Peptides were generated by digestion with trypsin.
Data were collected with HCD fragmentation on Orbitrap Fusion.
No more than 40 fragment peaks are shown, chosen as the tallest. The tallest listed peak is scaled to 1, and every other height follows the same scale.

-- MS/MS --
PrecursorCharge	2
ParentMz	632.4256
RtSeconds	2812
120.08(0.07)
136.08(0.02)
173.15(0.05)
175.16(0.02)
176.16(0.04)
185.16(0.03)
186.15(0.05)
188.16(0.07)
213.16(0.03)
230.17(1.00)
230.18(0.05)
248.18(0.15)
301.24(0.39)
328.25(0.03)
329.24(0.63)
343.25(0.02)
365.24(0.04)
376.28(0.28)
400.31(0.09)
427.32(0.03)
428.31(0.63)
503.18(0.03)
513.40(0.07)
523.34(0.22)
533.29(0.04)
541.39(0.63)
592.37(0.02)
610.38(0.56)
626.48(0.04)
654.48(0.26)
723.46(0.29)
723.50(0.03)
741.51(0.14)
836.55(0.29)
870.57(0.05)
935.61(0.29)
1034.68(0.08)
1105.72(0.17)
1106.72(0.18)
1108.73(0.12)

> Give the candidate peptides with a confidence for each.
1. (+229.16)-VVLISFK(+229.16) - 99%

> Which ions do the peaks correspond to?
- 230.17: intact tag
- 541.39: b3
- 329.24: b1
- 428.31: b2
- 610.38: y3
- 301.24: a1
- 935.61: y6
- 836.55: y5
- 723.46: y4
- 376.28: y1
- 654.48: b4
- 523.34: y2
- 741.51: b5
- 400.31: a2
- 513.40: a3
- 120.08: immonium F
- 870.57: b6-H2O
- 626.48: a4
- 723.50: b5-H2O
- 185.16: internal VL-CO
- 213.16: internal VL
- 592.37: y3-H2O

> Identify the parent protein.
Ceramide-1-phosphate transfer protein (Cptp, Q5XIS2), residues 12 to 18.

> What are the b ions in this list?
b1, b2, b3, b4 and b5.

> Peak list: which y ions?
y1, y2, y3, y4, y5 and y6.

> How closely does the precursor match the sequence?
Error in ppm: -0.1 (calculated m/z 632.4257).